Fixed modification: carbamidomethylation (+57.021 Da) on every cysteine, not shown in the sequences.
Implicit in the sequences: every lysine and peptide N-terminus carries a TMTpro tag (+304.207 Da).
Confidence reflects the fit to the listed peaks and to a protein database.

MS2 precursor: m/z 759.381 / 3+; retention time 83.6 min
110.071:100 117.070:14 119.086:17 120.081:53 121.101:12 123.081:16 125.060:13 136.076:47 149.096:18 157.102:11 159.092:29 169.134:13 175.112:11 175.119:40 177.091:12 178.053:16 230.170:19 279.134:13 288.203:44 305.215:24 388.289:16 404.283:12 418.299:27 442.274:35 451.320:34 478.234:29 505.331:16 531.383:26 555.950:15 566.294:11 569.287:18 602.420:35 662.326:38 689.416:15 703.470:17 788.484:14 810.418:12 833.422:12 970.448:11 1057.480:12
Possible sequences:
1. LLATGQEDSSCMLYDIR, secure
Modified residues: only the fixed ones; Calculated monoisotopic mass: 2275.1149 Da; Cleavages seen: 10 of 16; Neutral mass: 2275.121 Da; Residues whose order the peaks leave open: G5-S9, M12-L13, Y14-D15
Labelled peaks:
175.119,y1
288.203,y2
566.294,y4
810.418,y6
970.448,y7
1057.480,y8
418.299,b1
531.383,b2
602.420,b3
703.470,b4
136.076,imm(Y)
305.215,cleaved tag

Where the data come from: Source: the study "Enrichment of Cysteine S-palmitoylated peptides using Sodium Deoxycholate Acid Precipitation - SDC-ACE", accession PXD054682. Organisms in this study: Acyrthosiphon pisum and Mus musculus. Sample conditions: material: tissue membrane protein fraction (pooled TMT mix of six tissues); tmt channels: kidney, heart, brain, liver, brown adipose tissue, white adipose tissue (2 replicates each), tissue mixture; extract: SDC-ACE enriched de-palmitoylated peptides; method: TMTpro labelling, high pH RP fractionation, Orbitrap Exploris 480, HCD; fraction: high pH fraction 04. Digestion enzyme: trypsin. Dissociation method: HCD.